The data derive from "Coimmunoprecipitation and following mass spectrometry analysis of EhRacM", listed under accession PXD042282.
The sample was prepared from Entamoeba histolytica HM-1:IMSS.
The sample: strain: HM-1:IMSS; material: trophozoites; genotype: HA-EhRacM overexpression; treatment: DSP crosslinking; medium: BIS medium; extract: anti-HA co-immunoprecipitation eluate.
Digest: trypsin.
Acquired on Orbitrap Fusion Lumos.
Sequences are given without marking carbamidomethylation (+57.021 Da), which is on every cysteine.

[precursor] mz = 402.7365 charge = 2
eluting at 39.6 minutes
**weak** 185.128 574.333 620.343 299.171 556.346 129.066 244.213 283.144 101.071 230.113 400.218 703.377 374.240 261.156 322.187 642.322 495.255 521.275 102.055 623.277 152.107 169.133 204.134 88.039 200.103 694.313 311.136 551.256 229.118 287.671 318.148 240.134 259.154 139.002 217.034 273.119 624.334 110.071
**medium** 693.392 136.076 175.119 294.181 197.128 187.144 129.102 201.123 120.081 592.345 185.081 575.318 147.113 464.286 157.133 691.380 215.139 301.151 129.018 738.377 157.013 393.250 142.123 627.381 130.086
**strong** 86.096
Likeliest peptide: IAVM(+15.99)IGGK, probability 99%
Modified residues: oxidation on M4; Mass error: +1.2 ppm; Share of listed intensity explained: 38%; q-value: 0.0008; Protein match: Vesicle-fusing ATPase (EHI_004640, C4LYS4); Residues: 521-528; Protein's organism: Entamoeba histolytica; Precursor neutral mass: 803.458 Da; Stretches of unproven order: none
Ion assignments: immonium L/I at 86.096, y1-H2O+ at 129.102, y1+ at 147.113, a2+ at 157.133, y7+ at 691.380, y7-CH4SO+ at 627.381, y1-NH3+ at 130.086, b2+ at 185.128, y6+ at 620.343, y6-CH4SO+ at 556.346, y4+ at 374.240, y3+ at 261.156, y5+ at 521.275, y2+ at 204.134, int AVM(+15.99) at 318.148